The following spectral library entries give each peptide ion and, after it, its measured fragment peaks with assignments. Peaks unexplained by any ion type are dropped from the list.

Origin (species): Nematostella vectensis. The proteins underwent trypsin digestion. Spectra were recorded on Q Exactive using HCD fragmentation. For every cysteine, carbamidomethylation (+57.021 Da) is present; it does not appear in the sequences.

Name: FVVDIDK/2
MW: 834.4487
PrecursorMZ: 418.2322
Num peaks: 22
72.081 53 imm(V)
84.081 22 imm(K-NH3)
86.097 91 imm(L/I)
88.040 2 imm(D)
120.081 100 imm(F)
129.102 22 y1-H2O
130.086 8 y1-NH3
147.113 17 y1
187.108 2 int VD-CO
201.124 6 int DI-CO
215.103 3 int VD
219.149 53 a2
229.119 5 int DI
247.144 11 b2
262.140 13 y2
314.170 1 int VVD
375.223 11 y3
443.215 2 int VDID
490.251 8 y4
574.319 6 b5
589.320 23 y5
688.387 5 y6
Confidence: 0.99